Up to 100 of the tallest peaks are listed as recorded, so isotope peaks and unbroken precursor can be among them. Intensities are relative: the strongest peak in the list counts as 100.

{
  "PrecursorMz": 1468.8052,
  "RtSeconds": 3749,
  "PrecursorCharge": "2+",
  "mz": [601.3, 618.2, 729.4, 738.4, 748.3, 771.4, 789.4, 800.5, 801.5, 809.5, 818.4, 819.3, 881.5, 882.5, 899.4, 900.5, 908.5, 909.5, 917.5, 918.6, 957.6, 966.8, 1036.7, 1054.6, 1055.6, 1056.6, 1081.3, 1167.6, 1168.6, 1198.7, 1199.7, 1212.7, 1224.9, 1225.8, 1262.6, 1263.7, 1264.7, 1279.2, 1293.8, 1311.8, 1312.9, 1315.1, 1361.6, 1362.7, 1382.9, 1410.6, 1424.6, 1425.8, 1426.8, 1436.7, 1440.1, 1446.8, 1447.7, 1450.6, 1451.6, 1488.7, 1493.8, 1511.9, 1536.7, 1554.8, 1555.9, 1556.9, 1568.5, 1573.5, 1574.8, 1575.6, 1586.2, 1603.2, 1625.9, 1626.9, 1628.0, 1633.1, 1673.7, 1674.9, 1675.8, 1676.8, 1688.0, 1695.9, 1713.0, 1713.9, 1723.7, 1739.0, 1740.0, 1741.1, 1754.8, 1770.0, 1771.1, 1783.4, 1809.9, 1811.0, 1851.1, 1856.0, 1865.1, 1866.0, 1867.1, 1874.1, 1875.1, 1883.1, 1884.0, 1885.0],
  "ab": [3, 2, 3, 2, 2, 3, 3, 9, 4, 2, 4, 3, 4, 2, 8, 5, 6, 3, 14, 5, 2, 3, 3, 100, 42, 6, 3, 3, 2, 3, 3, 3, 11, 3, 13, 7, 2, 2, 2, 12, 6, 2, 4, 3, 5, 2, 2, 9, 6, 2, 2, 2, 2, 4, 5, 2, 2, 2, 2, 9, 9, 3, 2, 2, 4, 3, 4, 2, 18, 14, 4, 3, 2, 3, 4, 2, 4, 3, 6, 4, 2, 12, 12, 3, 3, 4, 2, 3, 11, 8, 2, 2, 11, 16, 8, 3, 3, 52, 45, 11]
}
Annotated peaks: b8-H2O = 800.5 | b8 = 818.4 | b8 isotope = 819.3 | b9-H2O = 899.4 | b9 = 917.5 | b9 isotope = 918.6 | y9 = 957.6 | y10-H2O = 1036.7 | y10 = 1054.6 | y10 isotope = 1055.6 | y11 = 1167.6 | y11 isotope = 1168.6 | b12 = 1198.7 | b12 isotope = 1199.7 | y12 = 1224.9 | y12 isotope = 1225.8 | y13 or b13 = 1311.8 | b14 = 1382.9 | y14 = 1425.8 | y14 isotope = 1426.8 | b15-H2O = 1493.8 | b15 = 1511.9 | y15 = 1554.8 | y15 isotope = 1555.9 | y16 or b16 = 1625.9 | b17-NH3 = 1695.9 | b17 = 1713.0 | b17 isotope = 1713.9 | y17 = 1739.0 | y17 isotope = 1740.0 | b18 = 1770.0 | b18 isotope = 1771.1 | y18 = 1809.9 | y18 isotope = 1811.0 | b19-H2O = 1865.1 | b19-NH3 = 1866.0 | b19-NH3 isotope = 1867.1 | b19 = 1883.1 | b19 isotope = 1884.0
Assignment: TFADALQAVPLALAENSGLPPIESLTAVK 0.90
Source protein: T-complex protein 1 subunit epsilon (CHLRE_03g156750v5, A8J7J2); Protein's organism: Chlamydomonas reinhardtii; Order not fixed by the main ion series: T1-A8, P10-L11, L13-A14, N16-S17, P21-K29

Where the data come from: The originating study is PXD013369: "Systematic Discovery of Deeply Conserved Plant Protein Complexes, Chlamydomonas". The sample under study is from Chlamydomonas reinhardtii. Recorded for this sample: run type: fraction series; material: whole cells; fraction: 50. enzyme=trypsin. These are CID spectra. Fragment tolerance: 0.5 m/z.